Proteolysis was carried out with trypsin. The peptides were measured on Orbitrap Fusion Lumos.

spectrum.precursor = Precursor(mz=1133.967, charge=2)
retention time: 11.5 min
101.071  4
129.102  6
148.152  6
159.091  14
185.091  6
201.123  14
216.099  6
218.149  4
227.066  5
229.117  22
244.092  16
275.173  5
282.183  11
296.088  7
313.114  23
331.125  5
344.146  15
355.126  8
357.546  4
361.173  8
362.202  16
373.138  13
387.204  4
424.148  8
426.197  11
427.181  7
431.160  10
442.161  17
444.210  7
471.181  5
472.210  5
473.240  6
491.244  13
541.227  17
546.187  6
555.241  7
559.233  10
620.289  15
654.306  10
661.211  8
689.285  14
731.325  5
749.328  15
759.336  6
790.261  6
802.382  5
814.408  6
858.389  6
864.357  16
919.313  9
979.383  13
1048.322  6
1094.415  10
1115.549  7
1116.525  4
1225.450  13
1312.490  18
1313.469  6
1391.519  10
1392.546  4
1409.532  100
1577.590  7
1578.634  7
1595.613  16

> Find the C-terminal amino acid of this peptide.
It is lysine (K).

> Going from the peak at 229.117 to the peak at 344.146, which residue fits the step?
The spacing comes out at 115.029. That corresponds to aspartate (D), residue mass 115.027.

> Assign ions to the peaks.
101.071 imm. Q
129.102 y1-H2O
159.091 imm. W
185.091 PS internal
201.123 a2
216.099 QS internal
218.149 y2
229.117 b2
244.092 DQ internal
275.173 y3
313.114 DQS-H2O internal
331.125 DQS internal
344.146 b3
355.126 EDQ-H2O internal
362.202 y4
373.138 EDQ internal
387.204 SIW internal
431.160 PSMD internal
444.210 DQSI internal
473.240 y5-H2O
491.244 y5
541.227 b5-H2O
546.187 PSMDD internal
559.233 b5
620.289 y6
654.306 b6-H2O
661.211 PSMDDD internal
731.325 y7-H2O
749.328 y7
858.389 b7
864.357 y8
979.383 y9
1094.415 y10
1225.450 y11
1312.490 y12
1391.519 y13-H2O
1409.532 y13
1577.590 y14-H2O
1595.613 y14

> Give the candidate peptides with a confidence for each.
VEDQSIWPSMDDDEEESGAK
Estimated probability: 0.99

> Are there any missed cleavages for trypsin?
None.

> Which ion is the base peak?
m/z 1409.532 is y13: the last 13 residues (PSMDDDEEESGAK), charge 1+.

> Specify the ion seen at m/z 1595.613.
m/z 1595.613 is identified as y14, representing the last 14 residues (WPSMDDDEEESGAK), charge 1+.

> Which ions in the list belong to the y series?
y2, y3, y4, y5, y6, y7, y8, y9, y10, y11, y12, y13 and y14.